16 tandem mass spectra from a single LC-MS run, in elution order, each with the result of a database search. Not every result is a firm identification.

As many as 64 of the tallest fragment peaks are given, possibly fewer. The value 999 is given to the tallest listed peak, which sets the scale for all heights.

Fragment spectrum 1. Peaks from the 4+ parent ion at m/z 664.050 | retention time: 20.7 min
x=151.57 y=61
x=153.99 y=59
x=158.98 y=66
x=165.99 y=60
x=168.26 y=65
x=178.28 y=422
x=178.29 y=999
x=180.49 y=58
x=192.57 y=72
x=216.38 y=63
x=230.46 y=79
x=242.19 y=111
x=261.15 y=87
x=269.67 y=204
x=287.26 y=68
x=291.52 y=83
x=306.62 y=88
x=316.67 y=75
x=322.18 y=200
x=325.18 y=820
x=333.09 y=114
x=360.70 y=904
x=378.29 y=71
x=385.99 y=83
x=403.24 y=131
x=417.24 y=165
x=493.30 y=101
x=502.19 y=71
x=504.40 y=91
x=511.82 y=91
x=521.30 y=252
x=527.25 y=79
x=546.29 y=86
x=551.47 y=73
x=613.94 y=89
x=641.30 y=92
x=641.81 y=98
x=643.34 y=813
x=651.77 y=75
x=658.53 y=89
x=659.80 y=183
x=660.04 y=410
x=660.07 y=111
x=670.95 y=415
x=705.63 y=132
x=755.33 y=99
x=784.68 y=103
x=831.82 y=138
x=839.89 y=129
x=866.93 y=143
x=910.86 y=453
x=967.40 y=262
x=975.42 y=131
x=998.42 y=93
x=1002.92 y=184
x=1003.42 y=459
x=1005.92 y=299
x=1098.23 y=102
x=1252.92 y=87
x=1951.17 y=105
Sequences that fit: none found

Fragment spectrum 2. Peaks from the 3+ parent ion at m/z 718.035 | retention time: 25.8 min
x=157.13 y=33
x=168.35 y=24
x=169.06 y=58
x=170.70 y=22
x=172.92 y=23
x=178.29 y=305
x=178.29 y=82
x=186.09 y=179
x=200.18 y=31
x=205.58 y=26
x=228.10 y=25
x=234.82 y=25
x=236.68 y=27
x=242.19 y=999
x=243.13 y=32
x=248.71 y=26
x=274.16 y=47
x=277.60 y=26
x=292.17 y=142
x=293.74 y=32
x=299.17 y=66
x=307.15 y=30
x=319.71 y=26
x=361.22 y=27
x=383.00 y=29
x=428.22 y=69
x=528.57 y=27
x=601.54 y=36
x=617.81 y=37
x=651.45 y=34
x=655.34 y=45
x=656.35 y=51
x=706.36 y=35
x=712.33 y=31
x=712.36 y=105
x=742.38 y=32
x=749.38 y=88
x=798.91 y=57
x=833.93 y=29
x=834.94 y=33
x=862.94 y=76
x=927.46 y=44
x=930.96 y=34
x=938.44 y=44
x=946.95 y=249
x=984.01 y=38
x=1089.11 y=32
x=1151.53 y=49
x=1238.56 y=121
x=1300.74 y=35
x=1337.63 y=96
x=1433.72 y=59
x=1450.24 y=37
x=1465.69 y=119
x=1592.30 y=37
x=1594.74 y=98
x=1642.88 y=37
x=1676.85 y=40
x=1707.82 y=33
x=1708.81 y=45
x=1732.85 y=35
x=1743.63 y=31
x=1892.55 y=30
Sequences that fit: unknown

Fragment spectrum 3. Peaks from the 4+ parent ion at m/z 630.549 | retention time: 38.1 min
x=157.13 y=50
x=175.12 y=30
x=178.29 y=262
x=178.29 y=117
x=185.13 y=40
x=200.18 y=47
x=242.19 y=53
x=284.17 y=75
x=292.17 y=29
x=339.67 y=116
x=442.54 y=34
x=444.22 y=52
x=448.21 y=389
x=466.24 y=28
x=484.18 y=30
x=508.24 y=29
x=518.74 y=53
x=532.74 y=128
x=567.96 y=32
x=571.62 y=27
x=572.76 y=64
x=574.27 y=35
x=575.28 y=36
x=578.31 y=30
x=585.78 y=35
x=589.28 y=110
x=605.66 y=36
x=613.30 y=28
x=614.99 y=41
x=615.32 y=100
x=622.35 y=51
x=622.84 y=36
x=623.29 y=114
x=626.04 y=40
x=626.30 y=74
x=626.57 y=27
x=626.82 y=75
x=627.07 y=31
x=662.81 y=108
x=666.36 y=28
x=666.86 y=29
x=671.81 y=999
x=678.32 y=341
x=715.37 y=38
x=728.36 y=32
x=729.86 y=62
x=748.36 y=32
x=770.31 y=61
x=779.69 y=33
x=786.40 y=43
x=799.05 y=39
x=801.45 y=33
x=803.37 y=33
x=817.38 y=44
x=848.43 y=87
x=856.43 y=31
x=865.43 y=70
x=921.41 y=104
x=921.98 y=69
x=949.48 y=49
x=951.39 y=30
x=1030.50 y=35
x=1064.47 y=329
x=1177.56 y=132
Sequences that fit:
- LASAHYYDE(me)LPTEGNEHGQAFR [85%]
Protein: Fumarate hydratase class I, anaerobic (fumB, P14407)
Peaks accounted for:
157.13	a(2)
175.12	y(1)
185.13	b(2)
448.21	y(12)³⁺
508.24	y(9)²⁺
532.74	b(9)²⁺
572.76	y(10)²⁺
578.31	y(5)
589.28	b(10)²⁺
623.29	y(11)²⁺
626.04	precursor-H2O⁴⁺
626.30	precursor-H2O⁴⁺ iso1
662.81	y(12)-H2O²⁺
671.81	y(12)²⁺
715.37	y(6)
728.36	y(13)²⁺
921.41	b(8)
1064.47	b(9)
1177.56	b(10)

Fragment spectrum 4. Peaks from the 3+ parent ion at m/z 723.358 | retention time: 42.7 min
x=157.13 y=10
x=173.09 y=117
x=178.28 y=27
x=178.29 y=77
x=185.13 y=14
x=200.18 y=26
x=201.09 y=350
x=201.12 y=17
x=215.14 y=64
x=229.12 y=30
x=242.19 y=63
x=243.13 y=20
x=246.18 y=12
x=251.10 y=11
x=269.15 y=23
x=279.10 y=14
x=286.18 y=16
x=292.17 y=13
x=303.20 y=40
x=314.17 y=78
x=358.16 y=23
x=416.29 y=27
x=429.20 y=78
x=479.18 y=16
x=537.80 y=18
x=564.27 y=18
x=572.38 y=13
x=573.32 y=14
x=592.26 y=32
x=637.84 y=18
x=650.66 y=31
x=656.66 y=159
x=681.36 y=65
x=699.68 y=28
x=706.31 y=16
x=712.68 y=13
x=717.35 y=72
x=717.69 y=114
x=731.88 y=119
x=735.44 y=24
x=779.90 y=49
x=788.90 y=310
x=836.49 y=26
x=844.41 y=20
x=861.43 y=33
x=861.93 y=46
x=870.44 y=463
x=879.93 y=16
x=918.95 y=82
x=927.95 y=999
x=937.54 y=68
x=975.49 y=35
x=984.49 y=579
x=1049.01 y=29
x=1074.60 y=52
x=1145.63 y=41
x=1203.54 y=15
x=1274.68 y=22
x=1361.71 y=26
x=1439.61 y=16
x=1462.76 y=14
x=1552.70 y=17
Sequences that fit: unidentified

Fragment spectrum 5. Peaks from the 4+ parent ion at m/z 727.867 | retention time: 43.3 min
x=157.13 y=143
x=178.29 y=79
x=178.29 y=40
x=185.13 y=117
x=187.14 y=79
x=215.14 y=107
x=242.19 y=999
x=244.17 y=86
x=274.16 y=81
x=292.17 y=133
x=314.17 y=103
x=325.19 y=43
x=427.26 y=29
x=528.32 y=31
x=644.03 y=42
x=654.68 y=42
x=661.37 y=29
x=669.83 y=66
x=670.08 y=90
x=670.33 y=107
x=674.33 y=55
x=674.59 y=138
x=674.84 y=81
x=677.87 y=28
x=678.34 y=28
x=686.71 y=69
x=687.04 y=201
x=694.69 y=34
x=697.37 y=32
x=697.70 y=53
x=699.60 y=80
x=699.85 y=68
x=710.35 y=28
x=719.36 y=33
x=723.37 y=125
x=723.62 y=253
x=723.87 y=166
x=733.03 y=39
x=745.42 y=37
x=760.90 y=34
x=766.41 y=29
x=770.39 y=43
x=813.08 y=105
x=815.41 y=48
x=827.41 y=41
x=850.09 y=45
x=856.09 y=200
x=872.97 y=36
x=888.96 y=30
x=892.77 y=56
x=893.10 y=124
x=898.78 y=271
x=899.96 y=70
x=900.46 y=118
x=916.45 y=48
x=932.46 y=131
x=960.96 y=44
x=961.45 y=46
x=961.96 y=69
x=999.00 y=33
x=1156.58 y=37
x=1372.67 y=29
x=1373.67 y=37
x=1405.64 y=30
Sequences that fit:
- LTQEQLDNFRQE(me)VHGNGLSSYPHPK [15%]
- LTQE(me)QLDNFRQEVHGNGLSSYPHPK [10%]
- LTQEQLDNFR(me)QEVHGNGLSSYPHPK [5%]
- LTQEQLD(me)NFRQEVHGNGLSSYPHPK [5%]
The site of the modification is ambiguous.
Peaks accounted for, taking the likeliest candidate:
187.14	a(2)
215.14	b(2)
244.17	y(2)
325.19	b(3)-H2O
674.33	y(23)⁴⁺
674.59	y(23)⁴⁺ iso1
674.84	y(23)⁴⁺ iso2
678.34	b(11)-H2O²⁺
699.60	y(24)⁴⁺
699.85	y(24)⁴⁺ iso1
723.37	precursor-H2O⁴⁺
723.62	precursor-NH3⁴⁺
723.87	precursor-NH3⁴⁺ iso1
770.39	y(20)³⁺
813.08	y(21)³⁺
815.41	y(7)
856.09	y(22)³⁺
898.78	y(23)³⁺
932.46	y(24)³⁺
1156.58	y(11)
1372.67	b(24)-H2O²⁺

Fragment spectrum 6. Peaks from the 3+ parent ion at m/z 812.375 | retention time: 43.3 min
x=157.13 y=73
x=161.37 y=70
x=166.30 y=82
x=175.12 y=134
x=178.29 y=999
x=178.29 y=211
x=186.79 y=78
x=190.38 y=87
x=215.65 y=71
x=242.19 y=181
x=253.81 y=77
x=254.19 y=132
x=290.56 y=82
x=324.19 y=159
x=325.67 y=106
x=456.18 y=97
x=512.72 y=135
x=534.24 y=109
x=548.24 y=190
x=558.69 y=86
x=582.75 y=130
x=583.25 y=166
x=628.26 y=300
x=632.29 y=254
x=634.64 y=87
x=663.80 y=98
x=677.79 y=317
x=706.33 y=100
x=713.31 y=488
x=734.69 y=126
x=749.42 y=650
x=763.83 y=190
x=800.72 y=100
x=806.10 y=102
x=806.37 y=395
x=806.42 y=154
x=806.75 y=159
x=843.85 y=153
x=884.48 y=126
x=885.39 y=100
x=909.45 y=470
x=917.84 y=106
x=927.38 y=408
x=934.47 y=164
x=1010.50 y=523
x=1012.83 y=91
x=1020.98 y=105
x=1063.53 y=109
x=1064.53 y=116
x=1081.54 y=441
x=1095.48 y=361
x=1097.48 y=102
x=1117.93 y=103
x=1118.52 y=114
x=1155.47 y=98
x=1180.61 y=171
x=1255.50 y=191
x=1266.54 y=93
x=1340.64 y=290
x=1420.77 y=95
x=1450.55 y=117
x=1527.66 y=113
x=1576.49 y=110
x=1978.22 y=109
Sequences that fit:
- LC(cam)EHC(cam)LNPAC(cam)VATC(pam)PSGAIYK [35%]
Peaks accounted for:
512.72	b(8)²⁺
548.24	b(9)²⁺
628.26	b(10)²⁺
677.79	b(11)²⁺
713.31	b(12)²⁺
763.83	b(13)²⁺
806.37	precursor-H2O³⁺
909.45	y(8)
927.38	b(7)
1010.50	y(9)
1063.53	y(10)-H2O
1064.53	y(10)-H2O iso1
1081.54	y(10)
1095.48	b(9)
1180.61	y(11)
1255.50	b(10)
1340.64	y(12)

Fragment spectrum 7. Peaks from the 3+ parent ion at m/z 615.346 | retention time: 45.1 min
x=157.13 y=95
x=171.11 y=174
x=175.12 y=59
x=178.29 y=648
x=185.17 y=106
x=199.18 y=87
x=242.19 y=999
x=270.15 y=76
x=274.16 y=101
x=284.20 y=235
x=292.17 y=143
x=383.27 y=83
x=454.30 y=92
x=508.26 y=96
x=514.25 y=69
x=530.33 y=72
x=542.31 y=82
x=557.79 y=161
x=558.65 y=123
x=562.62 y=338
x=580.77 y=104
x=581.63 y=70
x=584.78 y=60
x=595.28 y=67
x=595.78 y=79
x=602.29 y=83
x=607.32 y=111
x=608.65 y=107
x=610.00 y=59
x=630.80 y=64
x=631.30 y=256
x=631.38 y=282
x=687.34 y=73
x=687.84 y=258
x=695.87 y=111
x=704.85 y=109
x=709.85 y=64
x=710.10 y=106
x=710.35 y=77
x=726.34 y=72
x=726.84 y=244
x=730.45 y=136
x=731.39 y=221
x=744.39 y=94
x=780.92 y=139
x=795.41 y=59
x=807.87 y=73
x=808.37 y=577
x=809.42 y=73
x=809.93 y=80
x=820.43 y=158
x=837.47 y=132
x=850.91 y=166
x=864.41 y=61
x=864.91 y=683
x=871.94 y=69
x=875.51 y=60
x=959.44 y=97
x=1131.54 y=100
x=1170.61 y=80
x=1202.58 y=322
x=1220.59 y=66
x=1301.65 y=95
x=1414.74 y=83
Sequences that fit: not identified

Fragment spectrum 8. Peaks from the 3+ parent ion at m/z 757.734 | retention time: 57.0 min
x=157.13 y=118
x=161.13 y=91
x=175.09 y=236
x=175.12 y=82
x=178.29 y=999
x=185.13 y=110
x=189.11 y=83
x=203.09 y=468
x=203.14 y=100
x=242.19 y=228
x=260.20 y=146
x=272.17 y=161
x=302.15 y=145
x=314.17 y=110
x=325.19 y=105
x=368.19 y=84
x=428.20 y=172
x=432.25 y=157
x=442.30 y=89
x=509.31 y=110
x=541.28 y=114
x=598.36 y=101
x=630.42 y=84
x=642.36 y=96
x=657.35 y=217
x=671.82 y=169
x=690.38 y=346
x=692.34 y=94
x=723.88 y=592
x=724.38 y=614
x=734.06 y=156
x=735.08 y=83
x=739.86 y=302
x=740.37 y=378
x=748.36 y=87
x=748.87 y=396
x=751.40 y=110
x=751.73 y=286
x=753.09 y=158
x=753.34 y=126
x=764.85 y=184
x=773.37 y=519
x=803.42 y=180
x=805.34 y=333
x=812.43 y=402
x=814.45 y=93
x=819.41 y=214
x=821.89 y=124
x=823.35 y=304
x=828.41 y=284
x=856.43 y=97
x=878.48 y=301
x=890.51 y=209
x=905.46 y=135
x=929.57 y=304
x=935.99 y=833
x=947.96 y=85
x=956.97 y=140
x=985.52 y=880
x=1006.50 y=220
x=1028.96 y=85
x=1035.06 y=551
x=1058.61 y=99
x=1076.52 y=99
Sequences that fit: unknown

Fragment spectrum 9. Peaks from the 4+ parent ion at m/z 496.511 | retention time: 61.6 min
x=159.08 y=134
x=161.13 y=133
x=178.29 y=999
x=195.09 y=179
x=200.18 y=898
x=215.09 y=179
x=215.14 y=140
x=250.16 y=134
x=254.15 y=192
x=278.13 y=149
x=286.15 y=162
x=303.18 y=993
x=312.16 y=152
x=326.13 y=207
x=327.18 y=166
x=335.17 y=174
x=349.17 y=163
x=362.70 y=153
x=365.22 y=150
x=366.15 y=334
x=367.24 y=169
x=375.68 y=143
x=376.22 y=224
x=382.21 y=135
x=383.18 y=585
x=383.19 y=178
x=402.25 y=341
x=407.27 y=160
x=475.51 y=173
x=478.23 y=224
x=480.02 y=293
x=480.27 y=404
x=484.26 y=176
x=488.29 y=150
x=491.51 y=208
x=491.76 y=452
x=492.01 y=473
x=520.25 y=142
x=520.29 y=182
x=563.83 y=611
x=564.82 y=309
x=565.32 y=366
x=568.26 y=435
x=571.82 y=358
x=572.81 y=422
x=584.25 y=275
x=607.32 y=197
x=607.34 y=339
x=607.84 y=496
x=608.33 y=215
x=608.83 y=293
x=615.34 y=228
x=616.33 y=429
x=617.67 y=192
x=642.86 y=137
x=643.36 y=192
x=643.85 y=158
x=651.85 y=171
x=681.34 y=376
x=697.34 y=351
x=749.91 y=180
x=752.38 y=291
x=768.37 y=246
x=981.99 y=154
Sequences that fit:
- MGHIELASPTAHIW(diox)FLK [35%]
Peaks accounted for:
326.13	b(3)
382.21	y(9)³⁺
407.27	y(3)
492.01	precursor-H2O⁴⁺
568.26	b(5)
572.81	y(9)²⁺
607.32	y(10)-H2O²⁺
616.33	y(10)²⁺
651.85	y(11)²⁺
681.34	b(6)
752.38	b(7)

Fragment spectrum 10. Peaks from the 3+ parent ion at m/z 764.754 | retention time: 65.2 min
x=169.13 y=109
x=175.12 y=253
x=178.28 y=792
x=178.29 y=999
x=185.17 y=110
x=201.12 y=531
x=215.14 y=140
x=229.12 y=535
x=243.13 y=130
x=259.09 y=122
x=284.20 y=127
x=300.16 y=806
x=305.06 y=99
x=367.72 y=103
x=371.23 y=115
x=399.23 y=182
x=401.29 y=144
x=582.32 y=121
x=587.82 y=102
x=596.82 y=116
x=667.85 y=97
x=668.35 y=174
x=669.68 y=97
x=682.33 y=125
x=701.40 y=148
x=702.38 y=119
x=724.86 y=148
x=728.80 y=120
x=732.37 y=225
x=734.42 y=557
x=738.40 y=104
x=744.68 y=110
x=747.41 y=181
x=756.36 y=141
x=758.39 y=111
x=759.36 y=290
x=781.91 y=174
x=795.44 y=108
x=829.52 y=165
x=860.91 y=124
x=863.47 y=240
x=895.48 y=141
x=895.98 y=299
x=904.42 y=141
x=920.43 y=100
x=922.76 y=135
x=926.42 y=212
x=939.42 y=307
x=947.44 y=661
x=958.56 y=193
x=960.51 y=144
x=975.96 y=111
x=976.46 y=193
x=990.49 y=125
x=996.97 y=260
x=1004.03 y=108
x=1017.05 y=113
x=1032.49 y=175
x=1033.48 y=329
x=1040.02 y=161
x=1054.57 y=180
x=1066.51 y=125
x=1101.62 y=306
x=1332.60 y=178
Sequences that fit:
- GERPFVLGPTHE(me)EVITDLIR [40%]
Peaks accounted for:
175.12	y(1)
401.29	y(3)
667.85	b(12)²⁺
668.35	b(6)-H2O
732.37	b(13)²⁺
738.40	y(13)-H2O²⁺
747.41	y(13)²⁺
781.91	b(14)²⁺
829.52	y(7)
958.56	y(8)
1054.57	b(10)
1101.62	y(9)

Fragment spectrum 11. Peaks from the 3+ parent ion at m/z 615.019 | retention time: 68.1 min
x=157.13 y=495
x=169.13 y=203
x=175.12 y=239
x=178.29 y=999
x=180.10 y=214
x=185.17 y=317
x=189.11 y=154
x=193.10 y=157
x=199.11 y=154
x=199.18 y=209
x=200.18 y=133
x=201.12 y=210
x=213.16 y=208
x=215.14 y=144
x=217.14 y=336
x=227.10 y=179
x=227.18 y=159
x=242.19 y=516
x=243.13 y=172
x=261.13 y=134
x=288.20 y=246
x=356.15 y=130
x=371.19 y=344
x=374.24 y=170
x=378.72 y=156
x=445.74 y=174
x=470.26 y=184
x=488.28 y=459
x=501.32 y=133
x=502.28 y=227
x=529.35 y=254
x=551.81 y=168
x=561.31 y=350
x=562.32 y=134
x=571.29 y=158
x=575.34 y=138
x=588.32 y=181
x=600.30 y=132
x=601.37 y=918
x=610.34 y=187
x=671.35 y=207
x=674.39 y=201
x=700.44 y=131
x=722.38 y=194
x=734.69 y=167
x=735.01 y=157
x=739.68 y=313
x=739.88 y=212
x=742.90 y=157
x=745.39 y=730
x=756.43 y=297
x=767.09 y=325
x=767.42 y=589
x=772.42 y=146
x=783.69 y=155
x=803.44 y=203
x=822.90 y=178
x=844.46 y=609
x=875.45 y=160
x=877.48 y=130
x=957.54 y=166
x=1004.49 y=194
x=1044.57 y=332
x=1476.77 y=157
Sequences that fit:
- VTRAKLESLVEDLVNR at M+1 [85%]
Protein: Chaperone protein DnaK (dnaK, P0A6Z0)
Peaks accounted for:
175.12	y(1)
201.12	b(2)
501.32	y(4)
745.39	y(6)
844.46	y(7)
957.54	y(8)
1044.57	y(9)

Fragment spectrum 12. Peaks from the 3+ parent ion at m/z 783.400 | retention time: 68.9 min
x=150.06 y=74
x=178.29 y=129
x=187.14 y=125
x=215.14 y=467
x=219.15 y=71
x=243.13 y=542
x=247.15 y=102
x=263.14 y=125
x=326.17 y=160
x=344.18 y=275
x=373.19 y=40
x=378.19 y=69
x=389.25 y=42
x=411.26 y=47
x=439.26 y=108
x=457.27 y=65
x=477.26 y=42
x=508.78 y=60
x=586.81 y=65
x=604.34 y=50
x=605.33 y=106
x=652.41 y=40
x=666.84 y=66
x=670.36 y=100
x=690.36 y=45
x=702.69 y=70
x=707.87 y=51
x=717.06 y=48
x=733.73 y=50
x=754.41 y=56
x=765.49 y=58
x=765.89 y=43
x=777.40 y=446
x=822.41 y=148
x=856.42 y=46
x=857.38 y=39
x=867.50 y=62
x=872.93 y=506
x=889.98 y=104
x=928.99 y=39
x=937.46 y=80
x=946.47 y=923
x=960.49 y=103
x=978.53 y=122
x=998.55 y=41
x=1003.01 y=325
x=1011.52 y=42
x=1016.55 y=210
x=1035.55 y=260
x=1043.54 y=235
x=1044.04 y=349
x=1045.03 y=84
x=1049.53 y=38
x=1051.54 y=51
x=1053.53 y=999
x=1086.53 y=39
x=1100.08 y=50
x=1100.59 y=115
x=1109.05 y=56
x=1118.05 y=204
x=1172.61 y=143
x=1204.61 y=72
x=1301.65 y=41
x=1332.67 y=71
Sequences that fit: unknown

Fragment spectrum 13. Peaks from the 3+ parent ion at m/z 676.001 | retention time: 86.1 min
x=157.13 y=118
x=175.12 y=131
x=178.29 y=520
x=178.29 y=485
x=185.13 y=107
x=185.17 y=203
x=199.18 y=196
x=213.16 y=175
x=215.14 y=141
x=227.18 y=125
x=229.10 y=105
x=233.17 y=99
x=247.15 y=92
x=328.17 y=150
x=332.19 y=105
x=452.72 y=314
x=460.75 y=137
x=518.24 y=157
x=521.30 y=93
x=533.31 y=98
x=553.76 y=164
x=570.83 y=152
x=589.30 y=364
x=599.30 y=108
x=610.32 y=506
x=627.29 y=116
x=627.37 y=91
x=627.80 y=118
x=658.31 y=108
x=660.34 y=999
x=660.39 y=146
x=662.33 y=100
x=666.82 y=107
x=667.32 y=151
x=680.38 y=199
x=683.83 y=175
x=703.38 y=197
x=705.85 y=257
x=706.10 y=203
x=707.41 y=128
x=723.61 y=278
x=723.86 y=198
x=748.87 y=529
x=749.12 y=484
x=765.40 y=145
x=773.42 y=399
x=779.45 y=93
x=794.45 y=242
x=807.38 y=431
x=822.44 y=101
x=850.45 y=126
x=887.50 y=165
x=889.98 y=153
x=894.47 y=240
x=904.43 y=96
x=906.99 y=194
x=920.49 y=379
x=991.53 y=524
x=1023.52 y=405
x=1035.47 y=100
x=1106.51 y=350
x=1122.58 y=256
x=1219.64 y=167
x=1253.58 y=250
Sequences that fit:
- LLYE(me)C(cam)NPMAFLAEQAGGK [85%]
Protein: Fructose-1,6-bisphosphatase class 1 (fbp, Q8XCF0)
Peaks accounted for:
199.18	a(2)
227.18	b(2)
332.19	y(4)
460.75	y(9)²⁺
589.30	y(6)
660.34	y(7)
773.42	y(8)
807.38	b(6)
904.43	b(7)
920.49	y(9)
991.53	y(10)
1035.47	b(8)
1106.51	b(9)
1253.58	b(10)

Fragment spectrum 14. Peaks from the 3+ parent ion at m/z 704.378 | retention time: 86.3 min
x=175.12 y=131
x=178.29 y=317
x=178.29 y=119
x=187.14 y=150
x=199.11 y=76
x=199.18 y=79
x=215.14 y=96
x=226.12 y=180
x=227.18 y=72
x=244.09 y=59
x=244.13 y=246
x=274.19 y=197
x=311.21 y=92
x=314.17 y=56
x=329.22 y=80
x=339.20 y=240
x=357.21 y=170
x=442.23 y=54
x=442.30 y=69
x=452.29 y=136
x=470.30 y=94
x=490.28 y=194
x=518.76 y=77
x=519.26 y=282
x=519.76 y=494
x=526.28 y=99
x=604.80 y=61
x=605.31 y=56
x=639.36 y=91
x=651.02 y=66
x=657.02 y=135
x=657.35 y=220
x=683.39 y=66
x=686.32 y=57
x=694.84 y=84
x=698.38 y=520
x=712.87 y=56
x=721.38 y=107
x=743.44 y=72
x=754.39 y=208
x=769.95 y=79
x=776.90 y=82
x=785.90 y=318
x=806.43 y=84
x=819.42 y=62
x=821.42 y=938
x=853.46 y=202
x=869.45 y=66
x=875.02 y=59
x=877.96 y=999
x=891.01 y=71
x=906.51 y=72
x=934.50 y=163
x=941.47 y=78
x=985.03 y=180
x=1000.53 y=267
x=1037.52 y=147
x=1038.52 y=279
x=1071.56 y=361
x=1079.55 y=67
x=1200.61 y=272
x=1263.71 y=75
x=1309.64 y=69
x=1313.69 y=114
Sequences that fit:
- AATILAEQLEAFVDLHDVR [75%]
Peaks accounted for:
175.12	y(1)
187.14	int TI-CO
199.18	int IL-CO
215.14	int TI
226.12	b(3)-H2O
227.18	int IL
244.13	b(3)
274.19	y(2)
314.17	int LAE
329.22	a(4)
339.20	b(4)-H2O
357.21	b(4)
442.23	int LAEQ
442.30	a(5)
452.29	b(5)-H2O
470.30	b(5)
526.28	y(4)
639.36	y(5)
657.02	y(17)³⁺
657.35	y(11)²⁺
698.38	precursor-H2O³⁺
712.87	y(12)-NH3²⁺
721.38	y(12)²⁺
754.39	y(6)
776.90	y(13)-H2O²⁺
785.90	y(13)²⁺
821.42	y(14)²⁺
853.46	y(7)
869.45	y(15)-NH3²⁺
877.96	y(15)²⁺
934.50	y(16)²⁺
985.03	y(17)²⁺
1000.53	y(8)
1071.56	y(9)
1200.61	y(10)
1313.69	y(11)

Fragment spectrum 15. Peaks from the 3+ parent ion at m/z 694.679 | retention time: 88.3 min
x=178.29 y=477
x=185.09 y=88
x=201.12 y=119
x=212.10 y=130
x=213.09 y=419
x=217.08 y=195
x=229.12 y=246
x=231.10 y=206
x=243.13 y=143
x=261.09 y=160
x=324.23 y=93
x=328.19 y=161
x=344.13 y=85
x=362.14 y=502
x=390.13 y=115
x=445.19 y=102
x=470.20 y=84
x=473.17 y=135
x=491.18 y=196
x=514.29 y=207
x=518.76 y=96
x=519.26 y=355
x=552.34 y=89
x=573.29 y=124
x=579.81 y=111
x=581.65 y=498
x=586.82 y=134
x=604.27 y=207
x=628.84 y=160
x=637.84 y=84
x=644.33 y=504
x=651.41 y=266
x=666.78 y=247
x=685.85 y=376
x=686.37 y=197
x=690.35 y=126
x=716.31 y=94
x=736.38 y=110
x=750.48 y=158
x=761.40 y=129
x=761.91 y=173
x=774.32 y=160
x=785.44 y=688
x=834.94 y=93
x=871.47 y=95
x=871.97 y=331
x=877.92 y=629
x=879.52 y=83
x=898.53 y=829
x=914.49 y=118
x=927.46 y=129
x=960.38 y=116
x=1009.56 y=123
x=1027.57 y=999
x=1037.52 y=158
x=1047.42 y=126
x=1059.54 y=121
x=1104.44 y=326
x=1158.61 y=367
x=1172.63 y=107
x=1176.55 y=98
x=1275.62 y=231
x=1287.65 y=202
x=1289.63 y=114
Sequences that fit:
- LDVPLLVEVGSGENW(kyn)DQAH [85%]
Protein: DNA polymerase I (polA, P00582)
Peaks accounted for:
201.12	a(2)
229.12	b(2)
324.23	int PLL
328.19	b(3)
470.20	y(4)
552.34	int PLLVE
651.41	b(6)
666.78	y(12)²⁺
716.31	y(13)²⁺
750.48	b(7)
774.32	y(6)
877.92	y(16)²⁺
879.52	b(8)
927.46	y(17)²⁺
960.38	y(8)
1047.42	y(9)
1104.44	y(10)

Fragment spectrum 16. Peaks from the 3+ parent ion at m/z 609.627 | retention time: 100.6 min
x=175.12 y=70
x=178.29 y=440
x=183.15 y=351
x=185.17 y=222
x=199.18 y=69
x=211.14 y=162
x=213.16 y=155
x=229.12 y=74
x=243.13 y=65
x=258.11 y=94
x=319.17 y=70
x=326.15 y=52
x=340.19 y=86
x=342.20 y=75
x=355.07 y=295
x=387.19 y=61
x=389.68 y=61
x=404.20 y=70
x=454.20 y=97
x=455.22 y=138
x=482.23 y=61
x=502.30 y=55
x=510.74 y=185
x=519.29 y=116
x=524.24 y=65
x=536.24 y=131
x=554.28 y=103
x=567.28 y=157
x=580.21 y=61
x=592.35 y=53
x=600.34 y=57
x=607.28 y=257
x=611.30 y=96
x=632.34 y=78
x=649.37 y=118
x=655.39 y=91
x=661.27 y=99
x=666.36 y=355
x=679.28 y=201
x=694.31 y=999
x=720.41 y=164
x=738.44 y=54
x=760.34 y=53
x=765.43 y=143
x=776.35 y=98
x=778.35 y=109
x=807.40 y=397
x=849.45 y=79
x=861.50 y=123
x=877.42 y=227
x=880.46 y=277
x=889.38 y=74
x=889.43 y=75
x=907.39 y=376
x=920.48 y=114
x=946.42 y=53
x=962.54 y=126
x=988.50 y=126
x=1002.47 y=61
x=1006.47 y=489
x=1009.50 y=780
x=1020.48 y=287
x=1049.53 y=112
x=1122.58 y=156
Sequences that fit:
- MSVM(ox)DVVELISAMEEK [80%]
- M(ox)SVMDVVELISAMEEK [20%]
The site of the modification is ambiguous.
Protein: Large ribosomal subunit protein bL12 (rplL, P0A7K4)
Peaks accounted for, taking the likeliest candidate:
342.20	int VEL
387.19	y(3)-H2O
404.20	y(7)²⁺
536.24	y(4)
580.21	b(5)
607.28	y(5)
661.27	b(6)-H2O
679.28	b(6)
694.31	y(6)
760.34	b(7)-H2O
778.35	b(7)
807.40	y(7)
889.38	b(8)-H2O
907.39	b(8)
920.48	y(8)
1002.47	b(9)-H2O
1020.48	b(9)
1049.53	y(9)

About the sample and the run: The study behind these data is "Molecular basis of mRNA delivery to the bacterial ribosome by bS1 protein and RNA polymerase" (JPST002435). The sample derives from Escherichia coli. Sample details: fraction: peptide SEC fraction 8. Protease used: trypsin. Instrument: Orbitrap Fusion Lumos, HCD.